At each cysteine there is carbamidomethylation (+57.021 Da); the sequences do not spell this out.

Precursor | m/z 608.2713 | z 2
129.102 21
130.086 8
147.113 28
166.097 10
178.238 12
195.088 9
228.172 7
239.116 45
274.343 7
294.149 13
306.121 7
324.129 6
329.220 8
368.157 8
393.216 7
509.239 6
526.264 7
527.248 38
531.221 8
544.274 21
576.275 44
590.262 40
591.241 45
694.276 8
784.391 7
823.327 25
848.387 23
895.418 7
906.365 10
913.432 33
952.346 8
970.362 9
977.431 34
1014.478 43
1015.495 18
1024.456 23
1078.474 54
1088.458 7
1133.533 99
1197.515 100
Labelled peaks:
147.113	y1 +K
393.216	y3 +M(+15.99)V
848.387	y6 +YYE
977.431	y7 +E
1078.474	y8 +T
239.116	b2 +HT
368.157	b3 +E
531.221	b4 +Y
694.276	b5 +Y
823.327	b6 +E
970.362	b7 +M(+15.99)
129.102	y1-H2O
130.086	y1-NH3
228.172	y2-H2O
329.220	y3-CH4SO
784.391	y6-CH4SO
913.432	y7-CH4SO
1014.478	y8-CH4SO
906.365	b7-CH4SO
952.346	b7-H2O
576.275	precursor-CH4SO²⁺
Candidate: HTEYYEM(+15.99)VK, 0.99
Mods: oxidation on M7; Mass error: +0.2 ppm; Intensity explained: 48%; Bond coverage: 8 of 8; From protein: 5'-nucleotidase (LOC113508579, A0A7E5X2R7); Position in protein: 218-226; Taxon: Trichoplusia ni; Neutral mass: 1214.528 Da

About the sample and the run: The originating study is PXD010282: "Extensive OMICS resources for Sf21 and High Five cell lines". Species in the dataset: Spodoptera frugiperda and Trichoplusia ni. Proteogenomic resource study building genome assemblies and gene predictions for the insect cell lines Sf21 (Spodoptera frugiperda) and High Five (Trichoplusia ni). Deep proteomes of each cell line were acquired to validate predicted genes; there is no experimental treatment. Peptides were generated by digestion with trypsin. Fragment m/z values are singly charged equivalents where a charge could be assigned, and as recorded otherwise.